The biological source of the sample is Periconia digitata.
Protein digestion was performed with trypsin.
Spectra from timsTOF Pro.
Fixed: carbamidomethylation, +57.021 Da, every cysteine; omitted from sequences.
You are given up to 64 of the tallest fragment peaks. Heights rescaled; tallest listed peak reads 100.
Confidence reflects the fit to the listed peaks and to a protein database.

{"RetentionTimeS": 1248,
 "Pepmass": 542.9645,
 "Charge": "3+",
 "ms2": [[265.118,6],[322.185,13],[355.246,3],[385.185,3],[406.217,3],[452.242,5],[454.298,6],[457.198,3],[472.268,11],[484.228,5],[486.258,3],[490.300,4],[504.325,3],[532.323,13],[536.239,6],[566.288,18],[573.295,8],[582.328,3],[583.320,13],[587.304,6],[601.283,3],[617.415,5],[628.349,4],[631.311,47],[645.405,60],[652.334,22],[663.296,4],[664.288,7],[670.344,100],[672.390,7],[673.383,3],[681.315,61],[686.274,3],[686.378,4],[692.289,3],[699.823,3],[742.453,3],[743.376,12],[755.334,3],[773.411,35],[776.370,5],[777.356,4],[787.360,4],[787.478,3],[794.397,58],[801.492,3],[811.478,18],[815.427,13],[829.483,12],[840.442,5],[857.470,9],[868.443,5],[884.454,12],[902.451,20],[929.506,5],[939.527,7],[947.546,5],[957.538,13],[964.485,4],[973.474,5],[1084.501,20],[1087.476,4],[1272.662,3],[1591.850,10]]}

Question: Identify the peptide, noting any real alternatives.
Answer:
- ALHPILPSQPTAEPR - almost certain, 99%

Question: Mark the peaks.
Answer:
| m/z | ion |
|---|---|
| 670.344 | y6 |
| 645.405 | b6 |
| 652.334 | y6-H2O |
| 811.478 | b8-H2O |
| 532.323 | b5 |
| 322.185 | b3 |
| 957.538 | b9 |
| 829.483 | b8 |
| 573.295 | y5 |
| 939.527 | b9-H2O |
| 964.485 | y9-H2O |
| 801.492 | a8 |
| 504.325 | a5 |
| 742.453 | b7 |

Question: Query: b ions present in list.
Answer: b3, b5, b6, b7, b8 and b9.